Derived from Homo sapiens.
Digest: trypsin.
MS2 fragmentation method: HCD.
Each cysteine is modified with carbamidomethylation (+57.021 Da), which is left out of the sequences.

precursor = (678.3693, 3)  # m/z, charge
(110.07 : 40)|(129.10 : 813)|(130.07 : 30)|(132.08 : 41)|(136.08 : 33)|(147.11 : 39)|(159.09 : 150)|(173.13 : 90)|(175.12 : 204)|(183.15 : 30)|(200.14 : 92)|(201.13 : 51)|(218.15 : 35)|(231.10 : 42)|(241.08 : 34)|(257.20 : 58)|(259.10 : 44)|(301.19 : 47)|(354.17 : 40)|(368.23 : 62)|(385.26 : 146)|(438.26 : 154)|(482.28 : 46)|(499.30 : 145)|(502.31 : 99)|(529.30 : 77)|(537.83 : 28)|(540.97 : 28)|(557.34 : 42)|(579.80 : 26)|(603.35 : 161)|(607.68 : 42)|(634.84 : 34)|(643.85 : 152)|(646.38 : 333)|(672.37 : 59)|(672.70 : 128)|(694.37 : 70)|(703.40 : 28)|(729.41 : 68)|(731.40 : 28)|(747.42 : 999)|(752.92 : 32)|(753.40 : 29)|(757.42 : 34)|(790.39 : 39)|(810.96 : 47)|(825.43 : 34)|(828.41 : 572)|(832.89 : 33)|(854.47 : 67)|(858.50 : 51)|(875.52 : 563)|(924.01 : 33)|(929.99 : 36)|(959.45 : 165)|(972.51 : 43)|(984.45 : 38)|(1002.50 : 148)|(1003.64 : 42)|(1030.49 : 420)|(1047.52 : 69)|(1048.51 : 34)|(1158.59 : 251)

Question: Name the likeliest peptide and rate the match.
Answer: WSVRPSDMAKKTFNPIR
How sure: 99%

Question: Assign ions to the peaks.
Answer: Imm-W at 159.09, y1 at 175.12, internal-AK at 200.14, internal-KK at 257.20, y3-NH3 at 368.23, y3 at 385.26, y7^2 at 438.26, y4-NH3 at 482.28, y4 at 499.30, y8^2 at 502.31, b4 at 529.30, y9^2 at 537.83, b10^2 at 579.80, y10^2 at 603.35, b11-H2O^2 at 634.84, b11^2 at 643.85, y5 at 646.38, parent-H2O^3 at 672.37, parent-NH3^3 at 672.70, b12^2 at 694.37, y6-H2O at 729.41, y6 at 747.42, y13^2 at 752.92, b7 at 828.41, y7-NH3 at 858.50, y7 at 875.52, y16^2 at 924.01, b16^2 at 929.99, b8 at 959.45, a9 at 1002.50, b9 at 1030.49, b10 at 1158.59

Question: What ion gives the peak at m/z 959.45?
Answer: Assignment for m/z 959.45: b8, i.e. the first 8 residues (WSVRPSDM), charge 1+.